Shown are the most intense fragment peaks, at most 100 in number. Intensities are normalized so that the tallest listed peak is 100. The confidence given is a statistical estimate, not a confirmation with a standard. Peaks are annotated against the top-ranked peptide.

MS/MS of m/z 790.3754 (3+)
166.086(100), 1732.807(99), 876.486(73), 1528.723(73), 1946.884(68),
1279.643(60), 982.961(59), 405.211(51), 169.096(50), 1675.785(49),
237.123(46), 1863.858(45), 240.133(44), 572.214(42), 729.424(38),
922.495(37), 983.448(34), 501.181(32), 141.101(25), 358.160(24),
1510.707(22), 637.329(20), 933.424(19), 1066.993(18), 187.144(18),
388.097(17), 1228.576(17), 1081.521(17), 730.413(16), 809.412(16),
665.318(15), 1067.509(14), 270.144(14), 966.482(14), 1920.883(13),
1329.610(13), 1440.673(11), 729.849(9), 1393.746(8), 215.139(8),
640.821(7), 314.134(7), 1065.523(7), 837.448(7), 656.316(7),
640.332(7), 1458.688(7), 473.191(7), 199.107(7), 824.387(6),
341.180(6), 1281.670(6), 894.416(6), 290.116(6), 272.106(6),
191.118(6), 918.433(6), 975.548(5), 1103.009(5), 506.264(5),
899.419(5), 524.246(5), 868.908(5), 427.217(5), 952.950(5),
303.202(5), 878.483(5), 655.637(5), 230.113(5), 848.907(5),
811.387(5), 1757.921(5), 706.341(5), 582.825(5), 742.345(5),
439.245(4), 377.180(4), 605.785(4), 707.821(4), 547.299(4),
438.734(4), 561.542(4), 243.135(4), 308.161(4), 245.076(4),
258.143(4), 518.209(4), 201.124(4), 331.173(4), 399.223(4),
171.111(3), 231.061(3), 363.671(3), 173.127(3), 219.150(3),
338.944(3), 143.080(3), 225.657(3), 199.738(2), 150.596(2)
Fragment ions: {"166.086": "y1 +F", "237.123": "y2 +A", "308.161": "y3 +A", "405.211": "y4 +P", "506.264": "y5 +T", "258.143": "b2 +KE", "524.246": "b4 +EH", "637.329": "b5 +L", "837.448": "b7 +SI", "966.482": "b8 +E", "1081.521": "b9 +D", "1228.576": "b10 +F", "1329.610": "b11 +T", "665.318": "b11++", "1528.723": "b13 +QA", "1675.785": "b14 +F", "1732.807": "b15 +G", "1863.858": "b16 +M", "982.961": "b17++ +T", "1066.993": "b19++ +PA", "894.416": "y9-H2O", "983.448": "y18-NH3++", "240.133": "b2-H2O", "706.341": "b6-H2O", "605.785": "b10-H2O++", "656.316": "b11-H2O++", "1440.673": "b12-NH3", "1510.707": "b13-H2O", "1946.884": "b17-H2O", "141.101": "internal PA-CO", "143.080": "internal AA", "169.096": "internal PA", "171.111": "internal TP-CO", "173.127": "internal LS-CO", "199.107": "internal TP", "201.124": "internal LS", "215.139": "internal IE-CO", "230.113": "internal TQ", "243.135": "internal IE", "245.076": "internal ED", "270.144": "internal TPA", "272.106": "internal GMT-H2O", "290.116": "internal GMT", "341.180": "internal TPAA", "358.160": "internal IED", "377.180": "internal FTQ"}
First choice: KEEHLSIEDFTQAFGMTPAAF, probability 99%
PTMs: none; Molecular formula: C107H157N25O34S; Calculated mass: 2368.1045 Da; Precursor error: -0.1 ppm; Matched intensity: 63%; Bonds covered: 16 of 20; Protein match: Villin-1 (VIL1, P09327); Organism: Homo sapiens; Precursor neutral mass: 2368.104 Da; Peptide ends: one end was not made by the enzyme; Order not shown by the fragments: K1-E2, E3-H4, S6-I7, Q12-A13

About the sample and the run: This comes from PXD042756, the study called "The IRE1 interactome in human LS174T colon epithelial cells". The sample material stems from Homo sapiens. The sample: strain: LS174T; material: colon epithelial cell line. The protease used was trypsin. Instrument used: Q Exactive. Peaks come from MaxQuant's processed lists, in which most multiply charged fragments are given as 1+.